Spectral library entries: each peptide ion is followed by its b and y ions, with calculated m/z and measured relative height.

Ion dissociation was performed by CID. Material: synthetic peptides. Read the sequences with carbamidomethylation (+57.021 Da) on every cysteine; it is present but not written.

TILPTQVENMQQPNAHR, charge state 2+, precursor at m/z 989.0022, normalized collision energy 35
825.394=100 "y14++"
881.936=49 "y15++"
882.493=49 "b8"
594.311=43 "y5"
1224.554=19 "y10"
722.369=13 "y6"
1095.511=12 "y9"
1383.694=10 "b12"
1323.622=10 "y11"
1649.781=10 "y14"
850.428=9 "y7"
1802.885=4 "b16"
981.468=4 "y8"
1127.577=3 "b10"
1255.635=3 "b11"
753.451=3 "b7"
1451.681=2 "y12"
654.382=2 "b6"
383.215=2 "y3"
776.868=2 "y13++"
1552.729=1 "y13"
312.178=1 "y2"
1665.827=1 "b15"
497.258=1 "y4"
726.344=1 "y12++"
996.536=1 "b9"
938.478=1 "y16++"
662.315=1 "y11++"
1762.865=1 "y15"
491.238=1 "y8++"
612.781=1 "y10++"
328.223=1 "b3"
548.259=1 "y9++"
1594.789=1 "b14"
425.276=1 "b4"
1480.746=1 "b13"
526.324=1 "b5"

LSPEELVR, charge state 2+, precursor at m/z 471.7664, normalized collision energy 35
371.708=100 "y6++"
742.409=13 "y6"
201.123=4 "b2"
415.224=2 "y7++"
274.187=1 "y2"
387.271=1 "y3"
669.345=1 "b6"
516.314=1 "y4"
645.357=1 "y5"
768.414=1 "b7"
427.219=1 "b4"
175.119=1 "y1"
556.261=1 "b5"
829.441=1 "y7"
323.182=1 "y5++"
298.176=1 "b3"

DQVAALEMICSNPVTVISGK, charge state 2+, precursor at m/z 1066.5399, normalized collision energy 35
1161.593=100 "y11"
971.487=82 "b9"
914.531=68 "y9"
1001.563=67 "y10"
800.488=65 "y8"
1841.914=48 "b17"
1274.677=42 "y12"
858.403=40 "b8"
404.250=39 "y4"
1218.549=35 "b11"
1131.517=34 "b10"
604.366=30 "y6"
1332.592=26 "b12"
1534.760=24 "y14"
1405.718=22 "y13"
1728.829=21 "b16"
1528.713=17 "b14"
727.362=15 "b7"
1629.761=14 "b15"
503.319=12 "y5"
598.320=10 "b6"
1647.844=7 "y15"
944.997=7 "y18++"
1928.946=6 "b18"
485.235=5 "b5"
895.463=4 "y17++"
581.300=4 "y11++"
703.363=3 "y13++"
703.435=3 "y7"
1718.882=3 "y16"
1789.919=2 "y17"
1985.967=2 "b19"
414.198=1 "b4"
767.884=1 "y14++"
637.842=1 "y12++"
1888.987=1 "y18"
501.285=1 "y10++"
1009.026=1 "y19++"
343.161=1 "b3"

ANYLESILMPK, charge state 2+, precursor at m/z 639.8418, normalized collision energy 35
375.206=100 "y3"
1035.518=79 "b9"
817.449=66 "y7"
904.477=63 "b8"
244.166=50 "y2"
930.533=34 "y8"
688.406=32 "y6"
1093.596=24 "y9"
349.151=23 "b3"
488.290=23 "y4"
462.235=22 "b4"
591.277=20 "b5"
547.302=11 "y9++"
791.393=9 "b7"
601.374=6 "y5"
604.323=5 "y10++"
1132.571=4 "b10"
678.309=3 "b6"
186.087=3 "b2"
409.228=1 "y7++"
301.191=1 "y5++"
1207.639=1 "y10"

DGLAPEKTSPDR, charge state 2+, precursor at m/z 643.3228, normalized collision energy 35
929.469=100 "y8"
585.809=95 "y11++"
465.238=77 "y8++"
500.757=46 "y9++"
286.140=24 "b3"
575.278=24 "y5"
703.373=19 "y6"
1111.527=14 "b11"
1000.506=13 "y9"
474.231=12 "y4"
357.177=8 "b4"
557.299=7 "y10++"
832.416=5 "y7"
387.199=5 "y3"
812.415=4 "b8"
899.447=3 "b9"
352.190=3 "y6++"
996.500=2 "b10"
583.272=2 "b6"
356.187=1 "b7++"
416.712=1 "y7++"
711.367=1 "b7"
1113.590=1 "y10"
290.146=1 "y2"
454.230=1 "b5"
556.267=1 "b11++"
450.227=1 "b9++"
498.753=1 "b10++"